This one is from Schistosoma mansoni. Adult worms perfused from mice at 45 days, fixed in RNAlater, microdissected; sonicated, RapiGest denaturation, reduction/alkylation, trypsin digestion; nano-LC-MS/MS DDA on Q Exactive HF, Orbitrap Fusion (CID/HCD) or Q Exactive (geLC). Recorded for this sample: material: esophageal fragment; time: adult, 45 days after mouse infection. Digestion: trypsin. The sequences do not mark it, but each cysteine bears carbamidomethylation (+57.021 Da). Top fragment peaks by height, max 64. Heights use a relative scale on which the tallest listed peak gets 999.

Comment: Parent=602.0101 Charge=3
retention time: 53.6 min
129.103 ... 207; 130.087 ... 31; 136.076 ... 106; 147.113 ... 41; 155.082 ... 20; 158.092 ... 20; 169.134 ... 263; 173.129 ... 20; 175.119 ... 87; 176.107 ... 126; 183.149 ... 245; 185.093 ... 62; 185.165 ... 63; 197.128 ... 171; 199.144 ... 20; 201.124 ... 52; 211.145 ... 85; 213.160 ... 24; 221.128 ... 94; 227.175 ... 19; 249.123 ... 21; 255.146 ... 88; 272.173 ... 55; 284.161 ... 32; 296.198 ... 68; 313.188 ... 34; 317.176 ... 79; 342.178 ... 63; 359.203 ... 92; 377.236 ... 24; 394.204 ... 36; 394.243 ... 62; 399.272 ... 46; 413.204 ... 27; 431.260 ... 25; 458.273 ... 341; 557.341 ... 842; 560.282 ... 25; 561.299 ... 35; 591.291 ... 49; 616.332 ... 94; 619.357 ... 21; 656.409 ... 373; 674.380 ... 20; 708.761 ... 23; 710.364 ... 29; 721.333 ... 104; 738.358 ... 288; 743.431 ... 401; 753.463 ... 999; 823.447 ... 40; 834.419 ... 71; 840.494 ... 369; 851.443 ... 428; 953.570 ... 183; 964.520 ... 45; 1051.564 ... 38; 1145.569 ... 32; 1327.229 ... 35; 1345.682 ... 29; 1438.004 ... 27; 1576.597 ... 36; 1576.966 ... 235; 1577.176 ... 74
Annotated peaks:
136.076: imm(Y)
158.092: y1-NH3
169.134: int PV-CO
173.129: int LS-CO
175.119: y1
185.093: int SP
197.128: int PV
199.144: int VV
201.124: int LS
221.128: y4-NH3 2+
227.175: int IL
255.146: y2-NH3
272.173: y2
284.161: int SPV
296.198: int PVV
342.178: y3-NH3
359.203: y3
377.236: y7 2+
458.273: y4
557.341: y5
591.291: b5
656.409: y6
710.364: a6
721.333: b6-NH3
738.358: b6
753.463: y7
823.447: a7
834.419: b7-NH3
840.494: y8
851.443: b7
953.570: y9
964.520: b8
1051.564: b9
Candidate: KYNQGFILSPVVVSPR (99%)
PTMs: none | Chemical formula: C84H134N22O22 | Explained intensity: 71% | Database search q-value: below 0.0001 | From protein: Inosine-5'-monophosphate dehydrogenase (G4V9I5) | Location: 104-119 | Organism: Schistosoma mansoni | Observed mass: 1803.008 Da | Order taken from the database: K1-G5